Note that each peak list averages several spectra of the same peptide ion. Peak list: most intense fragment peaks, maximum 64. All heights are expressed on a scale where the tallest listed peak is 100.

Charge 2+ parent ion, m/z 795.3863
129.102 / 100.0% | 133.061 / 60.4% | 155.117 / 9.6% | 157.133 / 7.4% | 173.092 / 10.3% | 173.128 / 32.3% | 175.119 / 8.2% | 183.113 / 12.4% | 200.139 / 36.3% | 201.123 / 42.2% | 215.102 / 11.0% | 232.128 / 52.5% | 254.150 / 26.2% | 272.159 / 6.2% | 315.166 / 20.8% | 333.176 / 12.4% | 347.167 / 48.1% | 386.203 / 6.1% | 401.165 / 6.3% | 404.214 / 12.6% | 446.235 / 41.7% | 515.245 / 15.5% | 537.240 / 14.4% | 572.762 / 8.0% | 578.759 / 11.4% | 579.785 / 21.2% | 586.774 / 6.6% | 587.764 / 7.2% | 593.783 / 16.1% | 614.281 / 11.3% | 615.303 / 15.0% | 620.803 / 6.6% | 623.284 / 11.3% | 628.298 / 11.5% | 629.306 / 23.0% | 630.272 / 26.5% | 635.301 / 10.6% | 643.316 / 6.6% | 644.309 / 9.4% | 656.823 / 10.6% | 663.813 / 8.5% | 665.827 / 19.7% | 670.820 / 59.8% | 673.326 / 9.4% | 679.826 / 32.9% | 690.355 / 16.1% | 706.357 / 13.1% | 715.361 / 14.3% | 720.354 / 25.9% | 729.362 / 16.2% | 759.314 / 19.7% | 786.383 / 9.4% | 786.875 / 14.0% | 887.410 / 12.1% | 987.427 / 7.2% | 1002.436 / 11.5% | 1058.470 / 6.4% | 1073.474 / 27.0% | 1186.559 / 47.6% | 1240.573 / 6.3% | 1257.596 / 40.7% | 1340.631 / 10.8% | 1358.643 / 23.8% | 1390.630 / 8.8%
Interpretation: AKDEADEKDAIATVN
Certainty: 99%
PTMs: none | Molecular formula: C65H108N18O28 | Bond coverage: 12 of 14 | Species: Escherichia coli | Residues the ladder does not order: A1-K2, E4-A5
Annotation: y1 (133.061), y2 (232.128), y3 (333.176), y4 (404.214), y13 (1390.630), b2 (200.139), b3 (315.166), b5 (515.245), b6 (630.272), b7 (759.314), b8 (887.410), b9 (1002.436), b10 (1073.474), b10++ (537.240), b11 (1186.559), b11++ (593.783), b12 (1257.596), b12++ (629.306), b13 (1358.643), b13++ (679.826), b14++ (729.362), y2-NH3 (215.102), y4-H2O (386.203), b2-NH3 (183.113), b12-NH3 (1240.573), b13-H2O (1340.631), b13-H2O++ (670.820), b14-H2O++ (720.354), p-H2O++ (786.383), p-NH3++ (786.875), AT internal (173.092), TV-CO internal (173.128), TV internal (201.123), ATV-H2O internal (254.150), ATV internal (272.159)

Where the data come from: The sample comes from Escherichia coli. The experiment used HCD for fragmentation.